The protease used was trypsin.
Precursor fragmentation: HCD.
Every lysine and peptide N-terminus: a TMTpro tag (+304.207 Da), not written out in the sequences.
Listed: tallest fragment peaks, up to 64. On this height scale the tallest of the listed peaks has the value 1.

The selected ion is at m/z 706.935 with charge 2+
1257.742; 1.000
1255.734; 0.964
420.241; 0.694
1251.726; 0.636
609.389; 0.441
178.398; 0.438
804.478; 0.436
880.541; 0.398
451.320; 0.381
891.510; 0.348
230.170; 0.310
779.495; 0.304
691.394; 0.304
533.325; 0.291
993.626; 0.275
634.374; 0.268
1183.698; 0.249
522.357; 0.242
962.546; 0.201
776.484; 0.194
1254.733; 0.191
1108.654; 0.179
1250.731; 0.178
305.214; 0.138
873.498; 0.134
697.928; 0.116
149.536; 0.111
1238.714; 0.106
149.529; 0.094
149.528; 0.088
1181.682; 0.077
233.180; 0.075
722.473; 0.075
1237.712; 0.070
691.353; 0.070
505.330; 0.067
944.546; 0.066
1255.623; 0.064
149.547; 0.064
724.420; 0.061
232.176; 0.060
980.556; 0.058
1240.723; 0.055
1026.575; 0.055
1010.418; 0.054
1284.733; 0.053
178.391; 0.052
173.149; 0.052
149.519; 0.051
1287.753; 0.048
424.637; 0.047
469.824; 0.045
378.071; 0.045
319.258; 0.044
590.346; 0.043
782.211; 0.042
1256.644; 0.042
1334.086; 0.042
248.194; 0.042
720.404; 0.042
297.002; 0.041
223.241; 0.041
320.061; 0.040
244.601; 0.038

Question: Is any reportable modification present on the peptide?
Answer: No reportable modification.

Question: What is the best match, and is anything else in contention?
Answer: DITGLSAK, probability 99%

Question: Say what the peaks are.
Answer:
420.241 → b(1)
609.389 → y(3)
804.478 → b(5)
880.541 → y(6)
451.320 → y(1)
891.510 → b(6)
779.495 → y(5)
691.394 → b(4)
533.325 → b(2)
993.626 → y(7)
634.374 → b(3)
522.357 → y(2)
962.546 → b(7)
776.484 → a(5)
305.214 → tag ion
873.498 → b(6)-H2O
697.928 → parent-H2O²⁺
722.473 → y(4)
505.330 → a(2)
944.546 → b(7)-H2O

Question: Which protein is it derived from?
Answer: Small ribosomal subunit protein bS18m (RSM18, P40033), residues 113 to 120.